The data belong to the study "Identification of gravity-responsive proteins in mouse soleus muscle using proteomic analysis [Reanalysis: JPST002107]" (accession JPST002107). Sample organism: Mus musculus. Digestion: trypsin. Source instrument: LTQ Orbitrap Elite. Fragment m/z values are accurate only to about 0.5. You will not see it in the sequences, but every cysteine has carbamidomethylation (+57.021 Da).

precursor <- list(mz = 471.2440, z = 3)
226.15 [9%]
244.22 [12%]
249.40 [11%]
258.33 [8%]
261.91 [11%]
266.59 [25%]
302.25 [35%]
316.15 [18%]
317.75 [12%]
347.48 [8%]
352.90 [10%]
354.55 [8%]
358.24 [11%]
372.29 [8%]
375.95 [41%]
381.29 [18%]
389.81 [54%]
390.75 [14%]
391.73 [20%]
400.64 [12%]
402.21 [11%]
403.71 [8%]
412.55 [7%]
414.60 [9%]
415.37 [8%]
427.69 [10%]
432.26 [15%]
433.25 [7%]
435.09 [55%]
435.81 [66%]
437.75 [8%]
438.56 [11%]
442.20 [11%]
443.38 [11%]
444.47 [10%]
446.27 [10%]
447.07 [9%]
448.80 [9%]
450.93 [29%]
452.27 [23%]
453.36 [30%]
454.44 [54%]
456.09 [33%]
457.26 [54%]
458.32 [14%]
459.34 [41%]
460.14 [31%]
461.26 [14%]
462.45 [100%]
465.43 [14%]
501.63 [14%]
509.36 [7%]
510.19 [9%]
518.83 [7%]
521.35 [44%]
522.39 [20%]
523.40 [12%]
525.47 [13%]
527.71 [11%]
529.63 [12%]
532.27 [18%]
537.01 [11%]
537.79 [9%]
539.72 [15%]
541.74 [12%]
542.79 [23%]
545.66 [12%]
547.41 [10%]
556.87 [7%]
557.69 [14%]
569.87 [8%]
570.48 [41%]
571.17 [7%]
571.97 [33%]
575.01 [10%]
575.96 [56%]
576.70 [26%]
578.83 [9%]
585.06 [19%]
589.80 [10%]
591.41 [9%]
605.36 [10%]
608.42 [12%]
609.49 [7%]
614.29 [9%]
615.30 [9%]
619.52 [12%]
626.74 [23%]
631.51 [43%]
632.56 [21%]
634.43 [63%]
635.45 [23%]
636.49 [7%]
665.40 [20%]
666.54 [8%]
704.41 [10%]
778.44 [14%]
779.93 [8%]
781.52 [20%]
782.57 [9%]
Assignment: CTNRVFIYNPK
Estimated confidence: 99%
Molecular formula: C63H98N18O17S
Precursor mass error: +1.7 ppm
Share of listed intensity explained: 24%
Cleavages seen: 7 of 10
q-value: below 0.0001
Protein's organism: Mus musculus
Measured neutral mass: 1410.710 Da
Assignments:
y2: 244.22
y5^2+: 317.75
y3: 358.24
b6^2+: 389.81
b7^2+: 446.27
y4: 521.35
y4 M+1: 522.39
b4: 532.27
y9^2+: 575.96
b9^2+: 585.06
b5: 631.51
b5 M+1: 632.56
y5: 634.43
y5 M+1: 635.45
b6: 778.44
y6: 781.52
y6 M+1: 782.57